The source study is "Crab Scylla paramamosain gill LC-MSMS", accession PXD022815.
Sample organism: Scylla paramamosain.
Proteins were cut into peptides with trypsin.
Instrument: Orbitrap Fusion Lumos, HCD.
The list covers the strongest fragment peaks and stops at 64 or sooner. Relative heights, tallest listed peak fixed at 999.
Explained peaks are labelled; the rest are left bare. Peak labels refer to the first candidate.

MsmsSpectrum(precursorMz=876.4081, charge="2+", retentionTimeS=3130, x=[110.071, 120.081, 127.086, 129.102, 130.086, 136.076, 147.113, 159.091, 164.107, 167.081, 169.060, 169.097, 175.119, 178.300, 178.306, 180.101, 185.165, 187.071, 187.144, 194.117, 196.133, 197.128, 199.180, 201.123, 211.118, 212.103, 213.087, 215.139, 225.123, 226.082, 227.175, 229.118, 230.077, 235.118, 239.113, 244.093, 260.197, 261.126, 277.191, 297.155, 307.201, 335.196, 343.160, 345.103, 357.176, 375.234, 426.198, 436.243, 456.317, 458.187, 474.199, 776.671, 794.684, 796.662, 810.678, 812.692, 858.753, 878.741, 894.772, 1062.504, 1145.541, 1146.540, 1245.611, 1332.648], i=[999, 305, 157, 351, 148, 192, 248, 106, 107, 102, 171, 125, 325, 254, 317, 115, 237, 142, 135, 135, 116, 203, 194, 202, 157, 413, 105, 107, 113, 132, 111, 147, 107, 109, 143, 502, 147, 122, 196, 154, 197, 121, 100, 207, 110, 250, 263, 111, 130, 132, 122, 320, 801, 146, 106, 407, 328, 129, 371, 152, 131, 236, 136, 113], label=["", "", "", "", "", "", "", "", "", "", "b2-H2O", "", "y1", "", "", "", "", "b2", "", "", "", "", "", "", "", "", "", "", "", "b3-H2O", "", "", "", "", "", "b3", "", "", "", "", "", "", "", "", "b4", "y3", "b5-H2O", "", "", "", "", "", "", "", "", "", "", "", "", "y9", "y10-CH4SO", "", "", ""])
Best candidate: [Acetyl]-SGGLSVM[Oxidation]SLEENDVTR
Assignment confidence: 90%
Monoisotopic mass: 1750.8043 Da; Precursor mass error: -1.5 ppm; Cleavages seen: 6 of 15; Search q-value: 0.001; Precursor neutral mass: 1750.802 Da; Residues the ladder does not order: S1-G2, S5-M7, S8-D13, V14-T15